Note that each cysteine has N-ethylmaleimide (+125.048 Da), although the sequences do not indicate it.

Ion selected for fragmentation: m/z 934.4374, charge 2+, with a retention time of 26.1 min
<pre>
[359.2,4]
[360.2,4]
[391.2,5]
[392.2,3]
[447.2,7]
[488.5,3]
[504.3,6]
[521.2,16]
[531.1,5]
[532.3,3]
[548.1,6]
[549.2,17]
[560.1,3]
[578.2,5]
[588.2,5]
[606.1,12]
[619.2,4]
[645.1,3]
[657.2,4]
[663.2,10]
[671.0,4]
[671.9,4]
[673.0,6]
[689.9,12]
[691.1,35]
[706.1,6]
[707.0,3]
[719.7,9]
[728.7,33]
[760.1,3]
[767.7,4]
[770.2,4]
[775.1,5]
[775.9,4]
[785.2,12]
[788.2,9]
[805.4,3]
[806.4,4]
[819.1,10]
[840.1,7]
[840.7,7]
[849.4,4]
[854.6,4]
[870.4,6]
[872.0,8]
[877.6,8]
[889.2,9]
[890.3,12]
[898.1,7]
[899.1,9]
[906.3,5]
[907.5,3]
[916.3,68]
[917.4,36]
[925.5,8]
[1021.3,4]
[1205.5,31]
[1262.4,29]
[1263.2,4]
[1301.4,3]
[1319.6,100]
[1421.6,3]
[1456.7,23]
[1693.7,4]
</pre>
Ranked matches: {"LGQLHGGPSSCSATGTNR": 0.99}
Monoisotopic mass: 1866.8643 Da
Explained intensity: 60%
Bonds covered: 11 of 17
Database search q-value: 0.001
Termini: one end was not made by the enzyme
Assignments:
y4: 447.2
a5: 521.2
y5: 548.1
b5: 549.2
a6: 578.2
b6-H2O: 588.2
b6: 606.1
y6: 619.2
b7: 663.2
y14-H2O²⁺: 719.7
y14²⁺: 728.7
y15²⁺: 785.2
y16²⁺: 849.4
b10-H2O or y8-H2O: 916.3
parent-H2O²⁺: 925.5
y9: 1021.3
y11: 1205.5
y12: 1262.4
y12 M+1: 1263.2
y13-H2O: 1301.4
y13: 1319.6
b14: 1421.6
y14: 1456.7
b17: 1693.7

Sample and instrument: Digested with trypsin. The fragmentation method was CID, and the measurements were made on Orbitrap Fusion Lumos. The fragment scans are low resolution (about ±0.5 m/z).